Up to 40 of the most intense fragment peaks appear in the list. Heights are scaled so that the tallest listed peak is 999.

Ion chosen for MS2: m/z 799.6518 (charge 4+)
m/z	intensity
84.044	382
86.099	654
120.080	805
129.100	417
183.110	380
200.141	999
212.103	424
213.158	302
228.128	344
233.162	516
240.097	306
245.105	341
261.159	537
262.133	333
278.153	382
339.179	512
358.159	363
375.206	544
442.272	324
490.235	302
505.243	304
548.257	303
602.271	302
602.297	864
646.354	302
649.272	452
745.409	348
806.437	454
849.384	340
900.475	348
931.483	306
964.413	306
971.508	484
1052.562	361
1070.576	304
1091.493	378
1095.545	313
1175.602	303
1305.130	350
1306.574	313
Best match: NIFLVAATLRPETMFGQTNC[Carbamidomethyl]WVRPDMK
Chance of being right: 0.90
Formula: C142H223N39O39S3
Theoretical neutral mass: 3194.5828 Da
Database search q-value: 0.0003
Protein match: Leucine--tRNA ligase, cytoplasmic (LARS1, Q9P2J5)
Protein positions: 286-312
Species: Homo sapiens
Residues whose order the peaks leave open: N1-F3, L4-V5, A6-N19, V22-R23, P24-D25, M26-K27
Peak assignments:
278.153,y2
490.235,y4
745.409,y6
931.483,y7
1091.493,y8
1305.130,y22++
375.206,b3
200.141,a2
84.044,imm E-H2O
86.099,imm L/I
120.080,imm F

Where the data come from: The specimen is from Homo sapiens. Tryptic peptides from 4 µg cell lysate, injected onto 2 m monolithic silica C18 capillary column (100 µm i.d.), 8 h gradient at 500 nL/min, TripleTOF 5600. Sample conditions: material: induced pluripotent stem cells; strain: 32R1-P32. Proteolytic enzyme: trypsin. The instrument was TripleTOF 5600.